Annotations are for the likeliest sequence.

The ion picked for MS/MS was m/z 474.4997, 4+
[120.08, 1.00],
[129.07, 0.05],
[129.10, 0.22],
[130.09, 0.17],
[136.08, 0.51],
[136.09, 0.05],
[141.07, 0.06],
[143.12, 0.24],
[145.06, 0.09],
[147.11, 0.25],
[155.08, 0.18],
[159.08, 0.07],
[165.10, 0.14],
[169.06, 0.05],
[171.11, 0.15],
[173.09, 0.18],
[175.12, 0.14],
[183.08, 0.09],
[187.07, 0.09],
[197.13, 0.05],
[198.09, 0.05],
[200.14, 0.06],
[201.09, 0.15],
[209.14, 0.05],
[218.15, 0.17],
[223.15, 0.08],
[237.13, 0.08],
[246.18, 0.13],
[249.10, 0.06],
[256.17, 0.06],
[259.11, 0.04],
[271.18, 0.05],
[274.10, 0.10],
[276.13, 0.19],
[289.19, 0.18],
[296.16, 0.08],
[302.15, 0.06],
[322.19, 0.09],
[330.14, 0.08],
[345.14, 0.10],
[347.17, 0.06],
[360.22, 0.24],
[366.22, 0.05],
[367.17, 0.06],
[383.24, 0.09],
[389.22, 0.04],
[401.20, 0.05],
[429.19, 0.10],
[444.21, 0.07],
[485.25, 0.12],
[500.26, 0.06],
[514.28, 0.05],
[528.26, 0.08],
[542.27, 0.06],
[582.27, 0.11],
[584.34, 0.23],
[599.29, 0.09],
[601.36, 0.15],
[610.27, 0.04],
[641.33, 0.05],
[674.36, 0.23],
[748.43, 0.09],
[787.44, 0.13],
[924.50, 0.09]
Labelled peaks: 147.11 [y1 +K], 246.18 [y2 +V], 383.24 [y3 +H], 674.36 [y6 +GAY], 787.44 [y7 +I], 924.50 [y8 +H], 171.11 [b2 +VA], 444.21 [b5 +SGE], 129.10 [y1-H2O], 130.09 [y1-NH3], 143.12 [a2], 274.10 [int(SGE)], 345.14 [int(ASGE)], 429.19 [int(GAYH)], 136.08 [Imm-Y]
Proposed sequence: VASGEAGGITQHIGAYHVK
Assignment confidence: 90%
Not ruled out: none
Elemental formula: C83H131N25O26
Calculated monoisotopic mass: 1893.9697 Da
Cleavages seen: 8 of 18
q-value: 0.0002
Protein match: Translation initiation factor IF-2 (infB, B4F2B9)
Species: Proteus mirabilis
Measured neutral mass: 1893.970 Da
Looks chimeric with: EAFQLAAAK (2+, m/z 474.76): 201.09 [b2], 218.15 [y2], 289.19 [y3], 360.22 [y4], 601.36 [y6], 748.43 [y7]

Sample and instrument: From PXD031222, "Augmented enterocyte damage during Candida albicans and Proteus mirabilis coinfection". Species listed for the study: Candida albicans and Proteus mirabilis HI4320. Sample details: strain: HI4320; medium: KBM cell culture medium; treatment: none (unconditioned medium); time: 5 h. Proteins were digested with trypsin. Recorded on Q Exactive HF.